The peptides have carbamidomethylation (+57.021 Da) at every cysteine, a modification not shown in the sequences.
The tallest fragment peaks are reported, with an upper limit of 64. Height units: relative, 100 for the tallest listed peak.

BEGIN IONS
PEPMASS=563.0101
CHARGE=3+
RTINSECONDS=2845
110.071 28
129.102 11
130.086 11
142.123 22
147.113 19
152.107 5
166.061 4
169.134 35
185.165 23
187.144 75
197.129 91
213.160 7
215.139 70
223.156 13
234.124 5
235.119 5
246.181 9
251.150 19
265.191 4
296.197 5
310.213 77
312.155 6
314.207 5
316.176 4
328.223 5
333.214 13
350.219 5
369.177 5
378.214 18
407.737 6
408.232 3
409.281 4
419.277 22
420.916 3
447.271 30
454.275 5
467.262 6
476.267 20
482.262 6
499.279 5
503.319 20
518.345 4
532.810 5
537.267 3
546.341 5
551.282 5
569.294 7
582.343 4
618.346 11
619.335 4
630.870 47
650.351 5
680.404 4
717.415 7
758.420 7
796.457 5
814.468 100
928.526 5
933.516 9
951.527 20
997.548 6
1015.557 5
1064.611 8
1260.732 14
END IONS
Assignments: 147.113 [y1], 246.181 [y2], 333.214 [y3], 503.319 [y5], 618.346 [y6], 717.415 [y7], 814.468 [y8], 407.737 [y8 2+], 951.527 [y9], 476.267 [y9 2+], 1064.611 [y10], 532.810 [y10 2+], 582.343 [y11 2+], 1260.732 [y12], 630.870 [y12 2+], 680.404 [y13 2+], 215.139 [b2], 328.223 [b3], 129.102 [y1-H2O], 130.086 [y1-NH3], 796.457 [y8-H2O], 933.516 [y9-H2O], 467.262 [y9-H2O 2+], 197.129 [b2-H2O], 310.213 [b3-H2O], 409.281 [b4-H2O], 187.144 [a2], 185.165 [internal LV-CO], 213.160 [internal LV], 223.156 [internal LH-CO], 235.119 [internal HP], 251.150 [internal LH], 296.197 [internal VPV], 312.155 [internal PVD], 314.207 [internal TLV], 350.219 [internal VLH], 369.177 [internal PVDG], 447.271 [internal PVLH], 482.262 [internal PVDGL], 569.294 [internal PVDGLS], 110.071 [imm(H)]
Hits: {"ITLVPVLHPVDGLSVK": "99%"}
Chemical formula: C79H135N19O21
Share of listed intensity explained: 82%
Bonds covered: 13 of 15
Precursor neutral mass: 1686.008 Da
Residues whose order the peaks leave open: I1-T2, G12-L13

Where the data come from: Recorded for this sample: run type: standard. The peptide ions were fragmented by HCD. No biological sample was used; the peptides were synthesised.